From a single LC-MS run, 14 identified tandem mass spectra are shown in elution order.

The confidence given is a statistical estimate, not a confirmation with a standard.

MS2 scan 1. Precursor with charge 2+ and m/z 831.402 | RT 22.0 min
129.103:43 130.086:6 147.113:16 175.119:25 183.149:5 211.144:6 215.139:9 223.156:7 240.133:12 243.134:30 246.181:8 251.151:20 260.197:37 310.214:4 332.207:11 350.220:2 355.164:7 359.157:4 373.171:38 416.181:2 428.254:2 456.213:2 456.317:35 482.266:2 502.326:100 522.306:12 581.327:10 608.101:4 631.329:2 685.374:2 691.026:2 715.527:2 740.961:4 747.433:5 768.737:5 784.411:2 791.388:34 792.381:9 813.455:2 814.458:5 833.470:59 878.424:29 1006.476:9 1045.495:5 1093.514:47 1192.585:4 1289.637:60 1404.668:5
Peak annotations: y1 +R at 175.119 | y7 at 791.388 | y8 +S at 878.424 | y9 +Q at 1006.476 | y10 +S at 1093.514 | y11 +V at 1192.585 | y12 +P at 1289.637 | y13 +D at 1404.668 | b3 +KED at 373.171 | b2-H2O at 240.133 | b3-H2O at 355.164
Interpretation: KEDPVSQSPSTTTER, probability 99%
Calculated mass: 1660.7904 Da; Observed mass: 1660.789 Da

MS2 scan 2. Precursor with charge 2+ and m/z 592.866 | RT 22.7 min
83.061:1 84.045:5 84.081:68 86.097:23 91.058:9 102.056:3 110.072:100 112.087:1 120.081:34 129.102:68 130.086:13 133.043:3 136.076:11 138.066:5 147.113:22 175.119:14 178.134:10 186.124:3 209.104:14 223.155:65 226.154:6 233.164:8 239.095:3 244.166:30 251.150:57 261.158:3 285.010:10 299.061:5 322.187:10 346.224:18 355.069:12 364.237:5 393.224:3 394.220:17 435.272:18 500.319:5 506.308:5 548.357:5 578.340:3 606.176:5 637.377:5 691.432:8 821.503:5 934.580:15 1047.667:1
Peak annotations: y1 +K at 147.113 | y2 +P at 244.166 | y5 +AGK at 500.319 | y6 +H at 637.377 | y8 +AI at 821.503 | y9 +I at 934.580 | y10 +L at 1047.667 | b2 +HL at 251.150 | b3 +I at 364.237 | b4 +A at 435.272 | b5 +I at 548.357 | y1-H2O at 129.102 | y1-NH3 at 130.086 | y2-H2O at 226.154 | b3-H2O at 346.224 | a2 at 223.155 | GK internal at 186.124 | HA internal at 209.104 | AIH internal at 322.187 | AIHA internal at 393.224 | HAGK internal at 394.220 | imm K-NH3 at 84.081 | imm L/I at 86.097 | imm H at 110.072
Interpretation: HLIAIHAGKPK, probability 99%
Calculated mass: 1183.7190 Da; Observed mass: 1183.717 Da

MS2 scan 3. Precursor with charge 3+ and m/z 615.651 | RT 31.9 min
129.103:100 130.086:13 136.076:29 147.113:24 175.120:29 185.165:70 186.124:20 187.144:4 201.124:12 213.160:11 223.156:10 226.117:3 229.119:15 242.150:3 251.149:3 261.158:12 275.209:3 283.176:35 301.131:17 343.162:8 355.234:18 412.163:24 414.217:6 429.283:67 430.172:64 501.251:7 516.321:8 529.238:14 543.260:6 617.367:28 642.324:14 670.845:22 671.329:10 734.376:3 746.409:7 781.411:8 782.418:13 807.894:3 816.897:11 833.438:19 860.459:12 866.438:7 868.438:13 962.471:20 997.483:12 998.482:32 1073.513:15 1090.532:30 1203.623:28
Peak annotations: y1 +K at 147.113 | y2 +K at 275.209 | y4 +PG at 429.283 | y5 +S at 516.321 | y6 +T at 617.367 | y7 +E at 746.409 | y8 +S at 833.438 | y9 +E at 962.471 | y10 +Q at 1090.532 | y11 +I at 1203.623 | y12++ +H at 670.845 | y14++ +EY at 816.897 | y15++ +V at 866.438 | b2 +IV at 213.160 | b5 +EYH at 642.324 | y1-H2O at 129.103 | y1-NH3 at 130.086 | y10-NH3 at 1073.513 | y14-H2O++ at 807.894 | a2 at 185.165 | GK internal at 186.124 | VE-CO internal at 201.124 | HI-CO internal at 223.156 | VE internal at 229.119 | IQ internal at 242.150 | HI internal at 251.149 | PGK internal at 283.176 | YH internal at 301.131 | TSPG internal at 343.162 | EYH-H2O internal at 412.163 | YHI internal at 414.217 | EYH internal at 430.172 | VEYH internal at 529.238 | EYHI internal at 543.260 | imm Y at 136.076
Interpretation: IVEYHIQESETSPGKK, probability 99%
Calculated mass: 1843.9316 Da; Observed mass: 1843.931 Da

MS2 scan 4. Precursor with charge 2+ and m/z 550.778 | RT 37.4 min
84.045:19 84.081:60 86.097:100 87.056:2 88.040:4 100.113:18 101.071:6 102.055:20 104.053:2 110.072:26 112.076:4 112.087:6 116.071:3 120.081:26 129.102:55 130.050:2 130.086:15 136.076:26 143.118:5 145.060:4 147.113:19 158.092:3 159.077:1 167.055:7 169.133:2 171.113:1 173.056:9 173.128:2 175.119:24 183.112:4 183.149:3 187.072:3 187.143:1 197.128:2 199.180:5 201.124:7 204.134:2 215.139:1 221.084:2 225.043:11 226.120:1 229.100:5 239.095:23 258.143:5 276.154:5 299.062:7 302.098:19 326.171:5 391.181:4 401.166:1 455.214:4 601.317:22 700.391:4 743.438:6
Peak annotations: y1 +K at 147.113 | y2 +E at 276.154 | y3 +D at 391.181 | y5 +PL at 601.317 | y6 +V at 700.391 | b2 +DG at 173.056 | b3 +E at 302.098 | b4 +V at 401.166 | y1-H2O at 129.102 | y1-NH3 at 130.086 | y2-H2O at 258.143 | a1 at 88.040 | a2 at 145.060 | PLD internal at 326.171 | PLDE internal at 455.214 | imm E-H2O at 84.045 | imm K-NH3 at 84.081 | imm L/I at 86.097 | imm E at 102.055
Interpretation: DGEVVPLDEK, probability 99%
Calculated mass: 1099.5397 Da; Observed mass: 1099.541 Da

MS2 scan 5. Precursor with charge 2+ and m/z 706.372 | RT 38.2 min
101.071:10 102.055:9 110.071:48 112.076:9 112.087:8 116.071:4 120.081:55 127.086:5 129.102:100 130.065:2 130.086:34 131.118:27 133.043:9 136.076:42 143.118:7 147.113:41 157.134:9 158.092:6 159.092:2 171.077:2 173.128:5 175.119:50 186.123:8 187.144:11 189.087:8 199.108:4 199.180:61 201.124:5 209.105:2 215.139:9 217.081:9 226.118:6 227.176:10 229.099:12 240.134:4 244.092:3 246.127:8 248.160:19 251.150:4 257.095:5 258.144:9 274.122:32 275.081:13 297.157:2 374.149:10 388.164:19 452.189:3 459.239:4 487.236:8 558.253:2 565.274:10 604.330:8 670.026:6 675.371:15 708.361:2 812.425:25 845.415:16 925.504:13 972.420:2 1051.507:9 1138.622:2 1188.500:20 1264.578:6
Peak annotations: y1 +K at 147.113 | y2 +T at 248.160 | y5 +NEL at 604.330 | y6 +A at 675.371 | y7 +H at 812.425 | y8 +L at 925.504 | y10 +NV at 1138.622 | b2 +LC[Carbamidomethyl] at 274.122 | b3 +N at 388.164 | b4 +V at 487.236 | b9 at 1051.507 | y1-H2O at 129.102 | y1-NH3 at 130.086 | a2 at 246.127 | a4 at 459.239 | C[Carbamidomethyl]NV internal at 374.149 | HANE internal at 452.189 | imm E at 102.055 | imm H at 110.071 | imm C(cam) at 133.043
Interpretation: LC[Carbamidomethyl]NVLHANELTK, probability 99%
Calculated mass: 1410.7289 Da; Observed mass: 1410.729 Da

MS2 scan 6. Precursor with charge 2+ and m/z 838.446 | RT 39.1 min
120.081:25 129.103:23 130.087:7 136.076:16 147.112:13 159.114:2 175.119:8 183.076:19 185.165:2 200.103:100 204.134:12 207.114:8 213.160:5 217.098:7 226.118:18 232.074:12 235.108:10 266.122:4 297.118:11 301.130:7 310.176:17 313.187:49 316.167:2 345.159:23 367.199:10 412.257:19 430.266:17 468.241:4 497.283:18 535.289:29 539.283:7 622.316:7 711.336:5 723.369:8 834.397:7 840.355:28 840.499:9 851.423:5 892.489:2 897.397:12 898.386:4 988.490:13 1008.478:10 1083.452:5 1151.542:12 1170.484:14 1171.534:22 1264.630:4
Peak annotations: y1 +K at 147.112 | y2 +Y at 310.176 | y4 +PQ at 535.289 | y5 +S at 622.316 | y6 +T at 723.369 | y7 +Q at 851.423 | y8 +H at 988.490 | y9 +Y at 1151.542 | y10 +I at 1264.630 | b2 +AQ at 200.103 | b3 +I at 313.187 | b4 +V at 412.257 | y1-H2O at 129.103 | y1-NH3 at 130.087 | y7-NH3 at 834.397 | b2-NH3 at 183.076 | IV-CO internal at 185.165 | IV internal at 213.160 | PQ internal at 226.118 | HQ internal at 266.122 | YH internal at 301.130 | imm Y at 136.076
Interpretation: AQIVIYHQTSPQYK, probability 99%
Calculated mass: 1674.8730 Da; Observed mass: 1674.877 Da

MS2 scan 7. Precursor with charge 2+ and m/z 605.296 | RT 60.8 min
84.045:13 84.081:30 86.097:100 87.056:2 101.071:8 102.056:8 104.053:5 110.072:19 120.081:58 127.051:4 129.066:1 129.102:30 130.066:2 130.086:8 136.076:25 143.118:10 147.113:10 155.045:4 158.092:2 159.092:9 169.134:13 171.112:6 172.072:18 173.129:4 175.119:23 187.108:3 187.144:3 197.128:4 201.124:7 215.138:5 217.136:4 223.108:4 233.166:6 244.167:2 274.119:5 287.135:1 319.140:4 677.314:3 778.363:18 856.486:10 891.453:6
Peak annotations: y1 +R at 175.119 | y5 at 677.314 | y6 +T at 778.363 | y7 +I at 891.453 | b2 +GN at 172.072 | b3 +F at 319.140 | y1-NH3 at 158.092 | b2-NH3 at 155.045 | IT-CO internal at 187.144 | IT-H2O internal at 197.128 | IT internal at 215.138 | TNA internal at 287.135 | imm L/I at 86.097 | imm N at 87.056 | imm M at 104.053 | imm F at 120.081 | imm W at 159.092
Interpretation: GNFITNAMWR, probability 99%
Calculated mass: 1208.5761 Da; Observed mass: 1208.577 Da

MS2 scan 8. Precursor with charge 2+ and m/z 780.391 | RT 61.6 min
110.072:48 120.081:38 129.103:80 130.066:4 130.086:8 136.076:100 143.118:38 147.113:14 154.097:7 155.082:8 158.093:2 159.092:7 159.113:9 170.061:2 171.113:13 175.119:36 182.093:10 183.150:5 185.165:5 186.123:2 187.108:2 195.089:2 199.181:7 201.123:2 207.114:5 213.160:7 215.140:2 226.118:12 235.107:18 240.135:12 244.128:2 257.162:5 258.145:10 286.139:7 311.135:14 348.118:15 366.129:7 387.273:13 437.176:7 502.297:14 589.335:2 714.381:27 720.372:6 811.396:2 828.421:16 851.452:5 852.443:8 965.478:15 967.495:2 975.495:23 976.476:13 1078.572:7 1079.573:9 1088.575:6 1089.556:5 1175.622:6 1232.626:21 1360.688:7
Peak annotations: y1 +R at 175.119 | y3 +VL at 387.273 | y4 +D at 502.297 | y6 +PD at 714.381 | y7 +N at 828.421 | y8 +F at 975.495 | y9 +L at 1088.575 | y10 +S at 1175.622 | y11 +G at 1232.626 | y12 +Q at 1360.688 | y1-NH3 at 158.093 | y7-NH3 at 811.396 | b2-H2O at 182.093 | b3-NH3 at 311.135 | GSL-H2O internal at 240.135 | GSL internal at 258.145 | imm F at 120.081
Interpretation: QAQGSLFNPDDVLR, probability 99%
Calculated mass: 1558.7740 Da; Observed mass: 1558.767 Da

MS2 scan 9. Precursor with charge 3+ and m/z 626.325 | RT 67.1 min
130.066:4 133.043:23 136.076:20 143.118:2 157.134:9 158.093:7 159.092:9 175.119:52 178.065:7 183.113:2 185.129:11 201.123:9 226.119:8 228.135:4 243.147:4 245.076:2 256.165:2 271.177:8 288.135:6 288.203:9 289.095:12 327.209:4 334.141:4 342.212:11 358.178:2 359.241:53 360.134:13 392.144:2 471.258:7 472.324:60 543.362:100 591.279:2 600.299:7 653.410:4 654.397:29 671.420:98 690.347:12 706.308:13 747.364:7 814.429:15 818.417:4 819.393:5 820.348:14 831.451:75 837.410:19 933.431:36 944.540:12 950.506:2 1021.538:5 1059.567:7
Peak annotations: y1 +R at 175.119 | y2 +L at 288.203 | y3 +A at 359.241 | y4 +I at 472.324 | y5 +A at 543.362 | y6 +Q at 671.420 | y7 +C[Carbamidomethyl] at 831.451 | y8 +L at 944.540 | y9 +D at 1059.567 | b2 +IN at 228.135 | b4 +KD at 471.258 | b5 +E at 600.299 | b6 +F at 747.364 | b8 +AD at 933.431 | y1-NH3 at 158.093 | y2-NH3 at 271.177 | y3-NH3 at 342.212 | y6-NH3 at 654.397 | y7-NH3 at 814.429 | AI-CO internal at 157.134 | AI internal at 185.129 | NK internal at 243.147 | DE internal at 245.076 | AIA internal at 256.165 | C[Carbamidomethyl]Q internal at 289.095 | FAD internal at 334.141 | C[Carbamidomethyl]QA internal at 360.134 | DEF internal at 392.144 | imm C(cam) at 133.043
Interpretation: INKDEFADLC[Carbamidomethyl]QAIALR, probability 99%
Calculated mass: 1875.9513 Da; Observed mass: 1875.953 Da

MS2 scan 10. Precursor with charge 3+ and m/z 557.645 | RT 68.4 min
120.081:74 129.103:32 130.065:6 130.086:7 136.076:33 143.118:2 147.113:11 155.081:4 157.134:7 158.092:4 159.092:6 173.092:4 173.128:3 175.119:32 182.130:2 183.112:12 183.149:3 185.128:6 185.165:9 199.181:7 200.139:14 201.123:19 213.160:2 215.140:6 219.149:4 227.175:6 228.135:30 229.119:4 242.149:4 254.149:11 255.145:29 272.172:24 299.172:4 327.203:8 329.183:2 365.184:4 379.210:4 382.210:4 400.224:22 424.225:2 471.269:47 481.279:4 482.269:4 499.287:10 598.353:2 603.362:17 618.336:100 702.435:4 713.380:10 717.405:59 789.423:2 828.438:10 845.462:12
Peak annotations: y1 +R at 175.119 | y2 +P at 272.172 | y4 +AQ at 471.269 | y5 +F at 618.336 | y6 +V at 717.405 | y7 +Q at 845.462 | b2 +AT at 173.092 | b4 +VQ at 400.224 | b5 +V at 499.287 | b6 +V at 598.353 | b7 +D at 713.380 | y1-NH3 at 158.092 | y2-NH3 at 255.145 | y7-NH3 at 828.438 | b2-H2O at 155.081 | b3-H2O at 254.149 | b4-H2O at 382.210 | b5-H2O at 481.279 | TV-CO internal at 173.128 | TV-H2O internal at 183.112 | VQ-CO internal at 200.139 | TV internal at 201.123 | VQ internal at 228.135 | DL internal at 229.119 | LQ internal at 242.149 | VQV internal at 327.203 | TVQ internal at 329.183 | imm F at 120.081
Interpretation: ATVQVVDLQVFAQPR, probability 99%
Calculated mass: 1669.9152 Da; Observed mass: 1669.913 Da

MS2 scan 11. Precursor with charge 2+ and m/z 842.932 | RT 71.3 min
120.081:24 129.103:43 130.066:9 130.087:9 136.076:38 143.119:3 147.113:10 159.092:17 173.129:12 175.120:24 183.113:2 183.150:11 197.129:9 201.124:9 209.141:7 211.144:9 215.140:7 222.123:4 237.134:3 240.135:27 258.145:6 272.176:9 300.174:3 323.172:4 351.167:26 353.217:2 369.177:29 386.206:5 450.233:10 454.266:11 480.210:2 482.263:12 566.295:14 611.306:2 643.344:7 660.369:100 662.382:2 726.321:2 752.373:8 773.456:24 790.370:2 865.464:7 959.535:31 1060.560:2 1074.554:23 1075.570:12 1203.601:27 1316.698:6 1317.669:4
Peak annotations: y1 +R at 175.120 | y4 +TSS at 450.233 | y6 +PI at 660.369 | y7 +L at 773.456 | y8 +W at 959.535 | y9 +D at 1074.554 | y10 +E at 1203.601 | y11 +I at 1316.698 | b2 +[Gln->pyro-Glu]-QK at 240.135 | b3 +E at 369.177 | b4 +I at 482.263 | b5 +E at 611.306 | y6-NH3 at 643.344 | b2-H2O at 222.123 | b3-H2O at 351.167 | a4 at 454.266 | LP-CO internal at 183.150 | IT-H2O internal at 197.129 | LP internal at 211.144 | IT internal at 215.140 | KE internal at 258.145 | WL-CO internal at 272.176 | WL internal at 300.174 | imm W at 159.092
Interpretation: [Gln->pyro-Glu]-QKEIEDWLPITSSR, probability 99%
Calculated mass: 1683.8468 Da; Observed mass: 1683.849 Da

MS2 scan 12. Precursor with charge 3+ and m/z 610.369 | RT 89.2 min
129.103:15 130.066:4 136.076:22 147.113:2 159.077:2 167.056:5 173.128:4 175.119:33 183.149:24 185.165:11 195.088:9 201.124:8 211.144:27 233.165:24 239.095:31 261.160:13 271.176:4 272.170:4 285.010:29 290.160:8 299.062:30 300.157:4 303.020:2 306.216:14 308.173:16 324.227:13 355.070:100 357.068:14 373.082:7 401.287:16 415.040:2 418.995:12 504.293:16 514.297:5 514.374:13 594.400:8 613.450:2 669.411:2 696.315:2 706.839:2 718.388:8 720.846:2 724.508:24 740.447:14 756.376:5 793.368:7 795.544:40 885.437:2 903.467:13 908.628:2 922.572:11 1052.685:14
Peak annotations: y1 +R at 175.119 | y3 +IL at 401.287 | y4 +I at 514.374 | y5++ +P at 306.216 | y6 +I at 724.508 | y7 +A at 795.544 | y8 +L at 908.628 | y10 +GS at 1052.685 | b2 +FL at 261.160 | y2-NH3 at 271.176 | y5-NH3 at 594.400 | b10-H2O at 903.467 | a2 at 233.165 | IPI internal at 324.227
Interpretation: FLTGASTVGSLAIPIILR, probability 99%
Calculated mass: 1828.0822 Da; Observed mass: 1828.085 Da

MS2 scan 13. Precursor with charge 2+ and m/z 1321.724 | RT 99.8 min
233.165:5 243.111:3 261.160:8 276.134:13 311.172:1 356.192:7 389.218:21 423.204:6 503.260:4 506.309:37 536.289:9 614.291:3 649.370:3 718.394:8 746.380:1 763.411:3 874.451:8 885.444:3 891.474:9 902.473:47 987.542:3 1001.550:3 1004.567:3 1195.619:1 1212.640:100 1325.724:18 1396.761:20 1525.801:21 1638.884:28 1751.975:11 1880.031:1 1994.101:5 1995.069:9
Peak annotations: y4 at 506.309 | y6 +PD at 718.394 | y8 +PS at 902.473 | y9 +V at 1001.550 | y11 +PN at 1212.640 | y12 +L at 1325.724 | y13 +A at 1396.761 | y14 +E at 1525.801 | y15 +I at 1638.884 | y16 +I at 1751.975 | y17 +Q at 1880.031 | b2 +IF at 261.160 | b3 +Q at 389.218 | b4 +F at 536.289 | b5 +L at 649.370 | b6 +N at 763.411 | b7 +Q at 891.474 | b8 +I at 1004.567 | y8-NH3 at 885.444 | y11-NH3 at 1195.619 | b6-NH3 at 746.380 | b7-NH3 at 874.451 | b8-NH3 at 987.542 | a2 at 233.165 | NQ internal at 243.111 | FQ internal at 276.134 | PNV internal at 311.172 | LNQ internal at 356.192 | FQF internal at 423.204 | QFLN internal at 503.260
Interpretation: IFQFLNQIIEALPNVPSPDLAFR, probability 99%
Calculated mass: 2641.4268 Da; Observed mass: 2641.433 Da

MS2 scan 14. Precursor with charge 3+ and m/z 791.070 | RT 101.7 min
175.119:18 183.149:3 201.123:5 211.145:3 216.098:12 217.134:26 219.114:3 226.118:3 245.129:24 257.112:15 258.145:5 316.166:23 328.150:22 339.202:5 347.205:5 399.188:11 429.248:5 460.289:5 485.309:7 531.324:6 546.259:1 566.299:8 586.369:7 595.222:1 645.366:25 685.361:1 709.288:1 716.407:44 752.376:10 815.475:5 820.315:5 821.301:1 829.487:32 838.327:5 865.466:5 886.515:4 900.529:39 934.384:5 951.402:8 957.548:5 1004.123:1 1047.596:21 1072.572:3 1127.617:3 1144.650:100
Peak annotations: y1 +R at 175.119 | y3 +TA at 347.205 | y4 +L at 460.289 | y5 +A at 531.324 | y6 +N at 645.366 | y7 +A at 716.407 | y8 +L at 829.487 | y9 +A at 900.529 | y10 +F at 1047.596 | y11 +P at 1144.650 | b2 +TN at 216.098 | b7 at 838.327 | y11-NH3 at 1127.617 | y15-NH3++ at 815.475 | b7-H2O at 820.315 | b7-NH3 at 821.301 | b8-NH3 at 934.384 | LP-CO internal at 183.149 | SL internal at 201.123 | LP internal at 211.145 | PF-CO internal at 217.134 | FA internal at 219.114 | PF internal at 245.129 | PFA internal at 316.166 | LPFA internal at 429.248
Interpretation: TNMC[Carbamidomethyl]MSLLYLPFALANALTAR, probability 99%
Calculated mass: 2370.1898 Da; Observed mass: 2370.188 Da

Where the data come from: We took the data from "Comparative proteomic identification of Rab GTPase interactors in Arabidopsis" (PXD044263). Species sampled: Arabidopsis thaliana. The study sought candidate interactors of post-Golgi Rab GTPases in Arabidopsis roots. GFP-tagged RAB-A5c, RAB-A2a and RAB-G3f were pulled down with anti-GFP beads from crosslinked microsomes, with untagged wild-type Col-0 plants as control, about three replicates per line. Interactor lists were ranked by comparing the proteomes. Sample details: strain: Col-0; material: roots; treatment: naphthyl acetic acid; dose: 5 µM; time: 3 days after treatment (17 days growth); medium: 0.3x Murashige and Skoog, 1% sucrose, liquid; extract: anti-GFP co-immunoprecipitation of crosslinked microsomes. The protein sample was treated with trypsin for digestion. The spectra were recorded on Q Exactive.